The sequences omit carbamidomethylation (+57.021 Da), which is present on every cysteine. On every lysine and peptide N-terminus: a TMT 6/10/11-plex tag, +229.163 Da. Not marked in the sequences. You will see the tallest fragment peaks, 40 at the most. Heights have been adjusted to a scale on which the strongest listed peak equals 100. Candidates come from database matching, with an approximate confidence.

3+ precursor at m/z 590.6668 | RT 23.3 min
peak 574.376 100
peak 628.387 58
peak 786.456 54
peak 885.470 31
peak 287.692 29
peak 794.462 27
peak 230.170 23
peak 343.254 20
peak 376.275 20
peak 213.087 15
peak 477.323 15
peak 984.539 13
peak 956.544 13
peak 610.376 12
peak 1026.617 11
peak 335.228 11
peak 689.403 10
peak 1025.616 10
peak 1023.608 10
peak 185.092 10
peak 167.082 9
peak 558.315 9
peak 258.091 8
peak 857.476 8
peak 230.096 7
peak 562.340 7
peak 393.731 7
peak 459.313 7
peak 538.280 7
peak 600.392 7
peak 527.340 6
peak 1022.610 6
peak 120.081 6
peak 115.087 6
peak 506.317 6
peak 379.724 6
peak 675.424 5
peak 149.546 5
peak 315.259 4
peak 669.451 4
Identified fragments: 376.28 y1 +K | 477.32 y2 +T | 574.38 y3 +P | 287.69 y3^2 | 689.40 y4 +D | 786.46 y5 +P | 393.73 y5^2 | 343.25 b1 +L | 527.34 b3 +PS | 628.39 b4 +T | 885.47 b6 +PC | 984.54 b7 +V | 459.31 y2-H2O | 610.38 b4-H2O | 315.26 a1 | 600.39 a4 | 857.48 a6 | 956.54 a7 | 167.08 PS-H2O internal | 185.09 PS internal | 213.09 PD internal | 230.10 PC-CO internal | 258.09 PC internal | 230.17 whole tag
Matches: {"LPSTPCVPDPTK": "99%"}
Backbone bonds with an ion: 9 of 11
Protein: Axonemal dynein light intermediate polypeptide 1 (DNALI1, O14645)
Position in protein: 52-63
Organism: Homo sapiens
Precursor neutral mass: 1768.979 Da
Order not shown by the fragments: P2-S3, P5-C6

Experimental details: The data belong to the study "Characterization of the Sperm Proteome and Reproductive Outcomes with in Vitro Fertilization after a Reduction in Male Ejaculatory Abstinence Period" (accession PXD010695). Taxon: Homo sapiens. Sample conditions: material: sperm from semen; clinical group: normal. The proteins had been digested by trypsin. Measured on Orbitrap Fusion (HCD).